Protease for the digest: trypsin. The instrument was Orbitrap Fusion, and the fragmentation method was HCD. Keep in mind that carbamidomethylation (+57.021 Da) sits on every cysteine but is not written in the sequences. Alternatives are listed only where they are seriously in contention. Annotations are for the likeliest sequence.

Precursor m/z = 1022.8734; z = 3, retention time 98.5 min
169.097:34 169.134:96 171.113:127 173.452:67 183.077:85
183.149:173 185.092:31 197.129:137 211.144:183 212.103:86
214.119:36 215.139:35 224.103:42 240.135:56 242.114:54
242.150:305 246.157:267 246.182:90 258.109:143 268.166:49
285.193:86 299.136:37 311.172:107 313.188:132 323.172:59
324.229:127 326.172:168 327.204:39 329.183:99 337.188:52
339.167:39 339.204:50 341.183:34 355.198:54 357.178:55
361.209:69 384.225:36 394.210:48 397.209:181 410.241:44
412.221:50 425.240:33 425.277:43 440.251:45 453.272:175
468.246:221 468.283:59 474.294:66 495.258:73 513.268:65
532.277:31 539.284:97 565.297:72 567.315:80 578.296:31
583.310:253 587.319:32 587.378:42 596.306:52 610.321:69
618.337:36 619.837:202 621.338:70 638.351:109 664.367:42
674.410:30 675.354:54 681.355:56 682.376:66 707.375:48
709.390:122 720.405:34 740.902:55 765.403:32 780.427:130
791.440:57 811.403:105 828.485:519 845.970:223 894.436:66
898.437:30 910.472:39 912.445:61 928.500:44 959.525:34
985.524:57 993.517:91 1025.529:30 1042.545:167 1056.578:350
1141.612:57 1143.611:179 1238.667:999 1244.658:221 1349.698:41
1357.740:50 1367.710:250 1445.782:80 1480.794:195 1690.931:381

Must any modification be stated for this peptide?
No, nothing to report.

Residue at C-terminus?
Lysine, K.

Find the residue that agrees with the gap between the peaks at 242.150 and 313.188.
Between the peaks lies a gap of 71.038, matching alanine (A), for which the residue mass is 71.037.

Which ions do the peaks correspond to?
y2 +VK (246.18), y3 +D (361.21), y4 +L (474.29), y5 +I (587.38), y6 +S (674.41), y8 +PG (828.49), y9 +M (959.53), y10 +P (1056.58), y11 +S (1143.61), y12 +T (1244.66), y13 +I (1357.74), b2 +VA (171.11), b3 +A (242.15), b4 +A (313.19), b5 +P (410.24), b7 +VE (638.35), b8 +A (709.39), b9 +A (780.43), a4 (285.19), internal AAA (214.12), internal PGS-H2O (224.10), internal AAP (240.14), internal PGS (242.11), internal APV (268.17), internal AAAP (311.17), internal PVE (326.17), internal AAPV (339.20), internal PAAT (341.18), internal PGSI (355.20), internal APVE (397.21), internal PAATA (412.22), internal PVEAA (468.25), internal PGSIL (468.28), internal PAATAT (513.27), internal PVEAAP (565.30), internal PGSILD (583.31)

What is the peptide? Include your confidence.
VAAAPVEAAPAATATTGGTTITSPMPGSILDVK
Probability: 0.99